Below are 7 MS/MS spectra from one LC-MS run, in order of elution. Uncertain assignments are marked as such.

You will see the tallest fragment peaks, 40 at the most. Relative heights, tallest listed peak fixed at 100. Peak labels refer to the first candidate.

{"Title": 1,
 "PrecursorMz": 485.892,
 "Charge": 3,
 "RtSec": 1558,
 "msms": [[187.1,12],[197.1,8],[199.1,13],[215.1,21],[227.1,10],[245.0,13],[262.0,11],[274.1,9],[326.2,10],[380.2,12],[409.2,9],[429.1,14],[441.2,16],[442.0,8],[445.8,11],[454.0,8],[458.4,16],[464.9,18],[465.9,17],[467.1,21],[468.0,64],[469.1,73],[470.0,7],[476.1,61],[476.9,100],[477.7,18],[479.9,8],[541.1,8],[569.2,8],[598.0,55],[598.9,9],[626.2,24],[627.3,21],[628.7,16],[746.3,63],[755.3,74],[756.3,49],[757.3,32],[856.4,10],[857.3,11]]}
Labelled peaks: 541.1 (y9^2); 262.0 (b2 or y2); 598.0 (y10^2 or b10^2); 479.9 (parent-H2O^3)
Shortlist:
1. TC(+57.02)LLQNDHDPSR (prob. 85%)
2. other (prob. 15%)
Formula: C58H94N20O22S; Bonds covered: 1 of 11; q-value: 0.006; Order not fixed by the main ion series: T1-L3, L4-R12

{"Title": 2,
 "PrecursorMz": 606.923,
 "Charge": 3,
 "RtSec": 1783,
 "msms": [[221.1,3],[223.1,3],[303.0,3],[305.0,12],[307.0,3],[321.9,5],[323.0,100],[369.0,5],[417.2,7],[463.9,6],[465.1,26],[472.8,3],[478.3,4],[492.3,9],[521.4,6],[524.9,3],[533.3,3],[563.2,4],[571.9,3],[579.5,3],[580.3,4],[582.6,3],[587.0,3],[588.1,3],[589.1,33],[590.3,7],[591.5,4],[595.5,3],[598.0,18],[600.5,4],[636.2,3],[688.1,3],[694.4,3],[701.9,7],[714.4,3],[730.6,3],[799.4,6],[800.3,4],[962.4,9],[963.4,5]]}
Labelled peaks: 417.2 (y4); 580.3 (y5); 694.4 (y7); 571.9 (y13^2); 600.5 (y14^2); 714.4 (y18^2); 701.9 (b19^2)
Shortlist:
1. GGGGYGGGGGGYGGGGGGYGGQR (prob. 90%)
Formula: C74H103N27O28; Bonds covered: 6 of 22; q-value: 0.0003; Order not fixed by the main ion series: G1-Y5, G11-G16, G20-R23

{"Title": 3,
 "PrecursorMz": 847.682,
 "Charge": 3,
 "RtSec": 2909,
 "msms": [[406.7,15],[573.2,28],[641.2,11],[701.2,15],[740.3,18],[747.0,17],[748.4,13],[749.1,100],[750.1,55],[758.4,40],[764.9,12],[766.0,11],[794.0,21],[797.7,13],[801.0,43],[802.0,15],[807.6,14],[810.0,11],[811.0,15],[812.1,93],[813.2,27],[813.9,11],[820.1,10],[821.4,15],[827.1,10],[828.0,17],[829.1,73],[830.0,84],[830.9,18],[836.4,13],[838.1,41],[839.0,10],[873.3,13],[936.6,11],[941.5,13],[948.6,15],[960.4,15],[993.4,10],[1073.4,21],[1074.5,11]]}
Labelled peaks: 573.2 (y7); 812.1 (y10); 406.7 (y10^2); 801.0 (y18^2); 941.5 (b9); 830.0 (b16^2); 641.2 (b13-H2O^2); 813.2 (y10+i)
Shortlist:
1. M(+15.99)YQGAGADMPGGM(+15.99)DEDAPAASGGAGPK (prob. 30%)
2. MYQGAGADM(+15.99)PGGM(+15.99)DEDAPAASGGAGPK (prob. 30%)
3. other (prob. 40%)
The doubt is over which residue is modified.

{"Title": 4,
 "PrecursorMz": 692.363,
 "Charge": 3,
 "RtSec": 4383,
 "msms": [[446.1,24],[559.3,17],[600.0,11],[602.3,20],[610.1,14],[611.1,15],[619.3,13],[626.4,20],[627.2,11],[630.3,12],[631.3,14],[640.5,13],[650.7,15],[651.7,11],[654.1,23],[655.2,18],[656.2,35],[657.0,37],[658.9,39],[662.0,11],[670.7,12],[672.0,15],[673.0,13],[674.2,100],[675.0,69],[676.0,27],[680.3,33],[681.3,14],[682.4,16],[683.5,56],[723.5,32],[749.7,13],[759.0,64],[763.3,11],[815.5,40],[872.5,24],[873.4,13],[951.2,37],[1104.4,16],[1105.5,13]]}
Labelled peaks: 446.1 (y4); 559.3 (y5); 630.3 (y6); 872.5 (y8); 600.0 (y11^2); 657.0 (y12^2); 763.3 (b8); 1104.4 (b11); 602.3 (b12^2); 658.9 (b13^2); 723.5 (b14^2); 759.0 (b15^2); 815.5 (b16^2); 951.2 (b19^2); 674.2 (b7-H2O); 873.4 (y8+i); 1105.5 (b11+i)
Shortlist:
1. VAGEYTAANVQVLEALDGVR (prob. 90%)
Formula: C90H147N25O31; Bonds covered: 9 of 19; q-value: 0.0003; Order not fixed by the main ion series: V1-A8, V10-Q11, D17-V19

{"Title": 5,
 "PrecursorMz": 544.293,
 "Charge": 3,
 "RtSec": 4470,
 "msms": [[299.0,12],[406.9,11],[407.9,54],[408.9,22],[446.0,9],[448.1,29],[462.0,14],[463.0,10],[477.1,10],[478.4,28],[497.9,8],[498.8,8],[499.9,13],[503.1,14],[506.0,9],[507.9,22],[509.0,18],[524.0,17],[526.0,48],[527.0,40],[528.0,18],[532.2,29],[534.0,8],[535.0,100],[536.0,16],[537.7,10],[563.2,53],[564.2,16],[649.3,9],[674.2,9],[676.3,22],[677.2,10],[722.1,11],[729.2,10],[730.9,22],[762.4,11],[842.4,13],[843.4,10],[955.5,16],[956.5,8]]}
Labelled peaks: 448.1 (y4); 563.2 (y5); 676.3 (y6); 674.2 (y13^2); 730.9 (y14^2); 842.4 (b9); 955.5 (b10); 535.0 (b11^2); 526.0 (b11-H2O^2); 478.4 (b10^2 or y9-H2O^2); 564.2 (y5+i); 677.2 (y6+i)
Shortlist:
1. GLLSTDAALLLDGDTR (prob. 90%)
Formula: C69H119N19O26; Bonds covered: 6 of 15; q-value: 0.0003; Order not fixed by the main ion series: G1-L2, S4-L9, G13-R16

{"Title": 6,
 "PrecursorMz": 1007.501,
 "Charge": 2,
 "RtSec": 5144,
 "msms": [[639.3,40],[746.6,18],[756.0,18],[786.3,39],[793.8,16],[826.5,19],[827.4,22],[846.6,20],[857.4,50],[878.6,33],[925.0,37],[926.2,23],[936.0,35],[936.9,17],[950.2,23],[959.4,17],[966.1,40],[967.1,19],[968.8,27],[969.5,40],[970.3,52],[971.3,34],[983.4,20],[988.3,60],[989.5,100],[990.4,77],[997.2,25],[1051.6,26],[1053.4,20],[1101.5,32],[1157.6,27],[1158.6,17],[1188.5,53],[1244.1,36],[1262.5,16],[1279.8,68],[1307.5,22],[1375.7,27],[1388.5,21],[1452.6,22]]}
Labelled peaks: 639.3 (y5); 786.3 (y6); 857.4 (y7); 988.3 (y8); 1101.5 (y9); 1188.5 (y10); 1388.5 (y12); 826.5 (b8); 1157.6 (b11); 1375.7 (b13); 1158.6 (b11+i)
Shortlist:
1. VAINDIAESIMAFNTNYK (prob. 90%)
Formula: C89H140N22O29S; Bonds covered: 7 of 17; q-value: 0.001; Order not fixed by the main ion series: V1-I6, A7-E8, N14-K18

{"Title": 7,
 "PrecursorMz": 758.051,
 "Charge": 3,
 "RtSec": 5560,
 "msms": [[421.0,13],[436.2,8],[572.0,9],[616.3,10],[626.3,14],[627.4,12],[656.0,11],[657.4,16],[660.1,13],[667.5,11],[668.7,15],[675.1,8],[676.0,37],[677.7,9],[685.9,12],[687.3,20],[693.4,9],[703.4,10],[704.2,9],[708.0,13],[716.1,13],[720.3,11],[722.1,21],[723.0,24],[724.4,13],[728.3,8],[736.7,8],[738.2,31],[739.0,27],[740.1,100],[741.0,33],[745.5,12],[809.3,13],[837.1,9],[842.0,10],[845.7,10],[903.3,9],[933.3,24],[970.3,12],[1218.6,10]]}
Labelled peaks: 903.3 (y7); 1218.6 (y10); 723.0 (y12^2); 809.3 (y14^2); 933.3 (b17^2)
Shortlist:
1. ISQEVVGDLLGEEFEGYIFK (prob. 90%)
Formula: C105H158N22O34; Bonds covered: 5 of 19; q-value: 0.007; Order not fixed by the main ion series: I1-V6, G7-D8, G11-E13, F14-Y17, I18-K20

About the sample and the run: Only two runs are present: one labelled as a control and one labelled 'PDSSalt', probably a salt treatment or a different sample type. The digest was prepared with trypsin. Fragmentation: CID. Low-resolution MS/MS; allow 0.5 m/z on fragment masses.